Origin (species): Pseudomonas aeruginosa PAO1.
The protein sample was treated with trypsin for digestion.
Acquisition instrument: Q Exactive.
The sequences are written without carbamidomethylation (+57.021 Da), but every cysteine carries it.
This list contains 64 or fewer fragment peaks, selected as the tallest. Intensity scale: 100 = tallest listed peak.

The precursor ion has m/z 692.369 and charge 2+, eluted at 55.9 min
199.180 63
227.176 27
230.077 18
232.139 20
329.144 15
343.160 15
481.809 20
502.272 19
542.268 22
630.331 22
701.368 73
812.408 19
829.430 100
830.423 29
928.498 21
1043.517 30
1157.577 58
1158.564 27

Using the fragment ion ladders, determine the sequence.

For the precursor at m/z 692.369 in charge state 2+, the neutral mass is 1382.723 Da.

y ladder (C-terminus first), start = water + proton (19.018):
y2 232.139: +213.121 = a gap, perhaps G + R, or N + V
y(n) 502.272: +270.133 = a gap, perhaps N + R
y(n) 630.331: +128.059 = Q
y(n) 701.368: +71.037 = A
y(n) 829.430: +128.062 = Q
y(n) 928.498: +99.068 = V
y(n) 1043.517: +115.019 = D
y(n) 1157.577: +114.060 = N
The last y ion falls 226.15 short of MH+, which corresponds to maybe L/I + L/I

What the steps support is [gap 226.15]NDVQAQ[gap 270.133][gap 213.121]; they leave the rest open.

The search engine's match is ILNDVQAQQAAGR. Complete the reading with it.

IL accounts for the 226.15 gap (calc. 226.168).
QAA accounts for the 270.133 gap (calc. 270.133).
GR accounts for the 213.121 gap (calc. 213.123).
The peptide's calculated mass is 1382.727 Da.

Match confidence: firm
Assignments: {"199.18": "a2", "227.18": "b2", "230.08": "internal ND", "232.14": "y2", "329.14": "internal NDV", "343.16": "internal LND", "502.27": "y5", "630.33": "y6", "701.37": "y7", "812.41": "y8-NH3", "829.43": "y8", "928.50": "y9", "1043.52": "y10", "1157.58": "y11"}